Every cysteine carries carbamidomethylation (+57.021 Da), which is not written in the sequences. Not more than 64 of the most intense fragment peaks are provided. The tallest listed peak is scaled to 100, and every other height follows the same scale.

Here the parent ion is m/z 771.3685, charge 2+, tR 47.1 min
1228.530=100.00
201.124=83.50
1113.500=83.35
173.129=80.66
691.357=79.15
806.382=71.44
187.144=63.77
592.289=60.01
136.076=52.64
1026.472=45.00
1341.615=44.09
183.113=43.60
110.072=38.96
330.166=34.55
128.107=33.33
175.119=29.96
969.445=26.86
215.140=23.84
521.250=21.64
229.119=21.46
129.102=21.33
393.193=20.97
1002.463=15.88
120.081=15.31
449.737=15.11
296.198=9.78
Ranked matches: {"VTIDSGYDVAQMSR": "secure"}
Chemical formula: C64H104N18O24S | Mass error: +2.1 ppm | Intensity explained: 88% | Taxon: Equus caballus | Neutral mass: 1540.722 Da
Peak labels:
mz,ion
175.119,y1 +R
393.193,y3 +MS
521.250,y4 +Q
592.289,y5 +A
691.357,y6 +V
806.382,y7 +D
969.445,y8 +Y
1026.472,y9 +G
1113.500,y10 +S
1228.530,y11 +D
1341.615,y12 +I
201.124,b2 +VT
183.113,b2-H2O
296.198,b3-H2O
173.129,a2
187.144,int. TI-CO
215.140,int. TI
229.119,int. ID
330.166,int. TID
136.076,Y immonium

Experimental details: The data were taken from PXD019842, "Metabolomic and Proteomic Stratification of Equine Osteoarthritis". The material is from Equus caballus. Conditions of this sample: material: synovial fluid; extract: ProteoMiner depleted. Digestion of the proteins employed trypsin. The experiment used Q Exactive as its mass spectrometer.